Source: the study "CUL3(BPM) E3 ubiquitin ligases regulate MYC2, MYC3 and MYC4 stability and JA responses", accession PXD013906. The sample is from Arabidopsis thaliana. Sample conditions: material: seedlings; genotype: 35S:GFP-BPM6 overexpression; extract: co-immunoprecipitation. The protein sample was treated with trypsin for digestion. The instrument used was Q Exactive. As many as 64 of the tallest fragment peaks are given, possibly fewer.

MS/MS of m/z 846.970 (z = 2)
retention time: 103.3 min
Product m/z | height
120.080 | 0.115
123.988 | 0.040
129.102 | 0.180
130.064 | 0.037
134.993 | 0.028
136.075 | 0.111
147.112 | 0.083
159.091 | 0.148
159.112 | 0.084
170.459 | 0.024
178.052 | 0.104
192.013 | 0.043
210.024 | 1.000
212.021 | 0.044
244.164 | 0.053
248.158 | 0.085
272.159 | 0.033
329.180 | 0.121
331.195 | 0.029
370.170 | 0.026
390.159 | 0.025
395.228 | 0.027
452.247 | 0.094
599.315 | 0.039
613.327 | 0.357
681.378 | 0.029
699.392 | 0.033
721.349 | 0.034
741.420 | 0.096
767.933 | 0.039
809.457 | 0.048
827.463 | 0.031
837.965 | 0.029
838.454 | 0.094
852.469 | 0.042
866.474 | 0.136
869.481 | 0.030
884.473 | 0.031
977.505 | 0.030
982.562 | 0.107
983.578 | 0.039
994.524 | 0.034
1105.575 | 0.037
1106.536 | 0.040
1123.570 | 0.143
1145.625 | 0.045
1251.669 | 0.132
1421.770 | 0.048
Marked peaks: {"y1-H2O": 129.10, "y10": 1123.57, "y8": 866.47, "y11": 1251.67, "b4": 329.18, "F immonium": 120.08, "y4": 452.25, "p-NH3++": 838.45, "y2": 248.16, "y1": 147.11, "a3": 244.16, "y13": 1421.77, "y7": 809.46, "y10-NH3": 1106.54, "y14++": 767.93, "y5": 599.32, "y10-H2O": 1105.58, "y9": 994.52, "b7": 699.39, "b3": 272.16, "b8": 827.46, "b9": 884.47, "y9-NH3": 977.51, "p-H2O++": 837.97, "y3": 395.23}
Proposed peptide: SALGLKEQGPLFGFTK
Confidence in the match: 99%
Could also be: -
PTMs: none; Monoisotopic mass: 1691.9247 Da; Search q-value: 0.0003; Measured neutral mass: 1691.925 Da; Stretches of unproven order: S1-A2, P10-L11